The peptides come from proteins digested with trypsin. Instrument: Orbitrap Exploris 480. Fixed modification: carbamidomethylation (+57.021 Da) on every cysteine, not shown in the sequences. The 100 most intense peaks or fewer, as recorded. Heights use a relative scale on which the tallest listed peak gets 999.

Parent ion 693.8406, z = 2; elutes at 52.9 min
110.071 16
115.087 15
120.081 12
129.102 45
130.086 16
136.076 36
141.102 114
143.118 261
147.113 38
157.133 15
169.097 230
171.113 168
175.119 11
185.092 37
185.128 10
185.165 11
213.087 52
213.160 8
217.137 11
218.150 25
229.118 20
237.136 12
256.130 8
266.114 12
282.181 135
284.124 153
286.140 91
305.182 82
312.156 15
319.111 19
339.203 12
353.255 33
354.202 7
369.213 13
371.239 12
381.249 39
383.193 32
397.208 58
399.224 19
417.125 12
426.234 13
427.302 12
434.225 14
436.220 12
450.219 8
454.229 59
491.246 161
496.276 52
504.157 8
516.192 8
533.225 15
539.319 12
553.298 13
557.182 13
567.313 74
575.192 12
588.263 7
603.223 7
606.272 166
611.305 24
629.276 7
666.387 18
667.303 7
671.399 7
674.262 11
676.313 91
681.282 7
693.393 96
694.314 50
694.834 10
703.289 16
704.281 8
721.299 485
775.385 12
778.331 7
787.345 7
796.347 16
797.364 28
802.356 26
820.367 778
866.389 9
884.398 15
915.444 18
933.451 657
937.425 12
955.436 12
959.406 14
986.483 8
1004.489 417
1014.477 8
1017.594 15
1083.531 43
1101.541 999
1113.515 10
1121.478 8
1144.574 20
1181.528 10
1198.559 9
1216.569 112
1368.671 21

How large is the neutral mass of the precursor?
The value is 1385.667 Da, the product of (m/z − 1.00728) and 2.

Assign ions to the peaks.
y1+ +K at 147.113 | y2+ +A at 218.150 | y3+ +S at 305.182 | y4+ +E at 434.225 | y5+ +G at 491.246 | y6+ +D at 606.272 | y7+ +D at 721.299 | y8+ +V at 820.367 | y9+ +L at 933.451 | y10+ +A at 1004.489 | y11+ +P at 1101.541 | y12+ +D at 1216.569 | b2+ +GL at 171.113 | b3+ +D at 286.140 | b4+ +P at 383.193 | b5+ +A at 454.229 | b6+ +L at 567.313 | b7+ +V at 666.387 | y1-H2O+ at 129.102 | y1-NH3+ at 130.086 | y6-H2O+ at 588.263 | y7-H2O+ at 703.289 | y8-H2O+ at 802.356 | y9-H2O+ at 915.444 | y10-H2O+ at 986.483 | y11-H2O+ at 1083.531 | y12-H2O+ at 1198.559 | b5-H2O+ at 436.220 | a2+ at 143.118 | a5+ at 426.234 | a6+ at 539.319 | int. PA-CO at 141.102 | int. AL-CO at 157.133 | int. PA at 169.097 | int. DP-CO at 185.092 | int. AL at 185.128 | int. LV-CO at 185.165 | int. DP at 213.087 | int. LV at 213.160 | int. LD at 229.118 | int. PAL at 282.181 | int. DPA at 284.124 | int. PALV at 381.249 | int. LDPA at 397.208 | int. ALVD at 399.224 | int. DDGE at 417.125 | int. PALVD at 496.276 | int. PALVDD at 611.305

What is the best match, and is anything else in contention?
1) GLDPALVDDGESAK (confident)